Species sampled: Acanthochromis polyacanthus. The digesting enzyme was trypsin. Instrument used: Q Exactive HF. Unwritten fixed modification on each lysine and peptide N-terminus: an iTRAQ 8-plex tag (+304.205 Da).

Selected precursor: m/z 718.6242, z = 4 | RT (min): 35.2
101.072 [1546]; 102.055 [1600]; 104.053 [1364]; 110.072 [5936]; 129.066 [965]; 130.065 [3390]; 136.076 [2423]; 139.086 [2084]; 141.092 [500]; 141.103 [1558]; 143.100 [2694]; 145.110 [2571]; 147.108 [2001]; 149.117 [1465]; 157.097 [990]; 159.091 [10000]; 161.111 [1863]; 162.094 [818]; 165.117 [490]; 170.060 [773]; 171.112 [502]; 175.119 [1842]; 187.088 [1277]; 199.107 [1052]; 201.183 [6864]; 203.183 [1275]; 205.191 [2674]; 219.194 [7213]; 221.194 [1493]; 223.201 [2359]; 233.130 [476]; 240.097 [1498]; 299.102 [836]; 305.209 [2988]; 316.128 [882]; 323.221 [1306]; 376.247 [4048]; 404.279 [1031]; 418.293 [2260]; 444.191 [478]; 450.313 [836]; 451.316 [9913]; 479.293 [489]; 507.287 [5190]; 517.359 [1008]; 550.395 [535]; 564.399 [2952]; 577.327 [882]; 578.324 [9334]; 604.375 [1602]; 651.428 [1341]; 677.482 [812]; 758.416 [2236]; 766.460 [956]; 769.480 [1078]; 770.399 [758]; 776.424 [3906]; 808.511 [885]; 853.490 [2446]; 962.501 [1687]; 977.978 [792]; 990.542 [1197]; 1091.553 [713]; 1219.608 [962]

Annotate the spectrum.
y(1) +K 451.316, y(3) +TV 651.428, y(4) +D 766.460, y(5) +S 853.490, y(6) +H 990.542, y(11)^2+ 770.399, b(1) +A 376.247, b(2) +M 507.287, b(3) +A 578.324, b(5) +PT 776.424, b(6) +W 962.501, b(7) +E 1091.553, b(8) +Q 1219.608, b(5)-18 758.416, a(2) 479.293, int PT-28 171.112, int PT 199.107, int WE 316.128, immonium Q 101.072, immonium E 102.055, immonium M 104.053, immonium H 110.072, immonium W 159.091, tag ion 305.209

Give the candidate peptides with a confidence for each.
AMAPTWEQLATTFEHSDTVK
Est. probability: 99%

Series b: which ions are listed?
b1, b2, b3, b5, b6, b7 and b8.

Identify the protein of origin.
Thioredoxin domain-containing protein 5 (A0A3Q1GEK1), residues 197 to 216.